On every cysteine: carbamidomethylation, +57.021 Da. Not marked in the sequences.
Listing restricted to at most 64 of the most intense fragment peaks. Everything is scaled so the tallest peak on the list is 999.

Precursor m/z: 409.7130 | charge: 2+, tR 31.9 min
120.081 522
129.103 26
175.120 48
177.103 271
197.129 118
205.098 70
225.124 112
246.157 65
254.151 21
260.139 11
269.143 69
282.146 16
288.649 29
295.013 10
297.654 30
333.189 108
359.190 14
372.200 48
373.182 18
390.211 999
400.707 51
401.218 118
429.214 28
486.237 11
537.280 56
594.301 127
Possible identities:
#1 [Gln->pyro-Glu]-QLGFGSAR (near certain)
PTMs: cyclisation to pyroglutamate on the N-terminus
Formula: C36H55N11O11
Precursor mass error: +3.9 ppm
Intensity explained: 98%
Protein: Lysyl oxidase homolog 4 (LOXL4, Q96JB6)
Stretches of unproven order: Q1-L2
Ion assignments: y1 at 175.120, y2 at 246.157, y3 at 333.189, y4 at 390.211, y5 at 537.280, y5^2 at 269.143, y6 at 594.301, y6^2 at 297.654, b2 at 225.124, b3 at 282.146, b4 at 429.214, b5 at 486.237, y4-18 at 372.200, y4-17 at 373.182, y5-18^2 at 260.139, y6-18^2 at 288.649, a2 at 197.129, a3 at 254.151, a4 at 401.218, p-18^2 at 400.707, GF-28 internal at 177.103, GF internal at 205.098, imm. F at 120.081

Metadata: The sample material stems from Homo sapiens. Proteins were proteolysed with trypsin. Fragmentation type: HCD.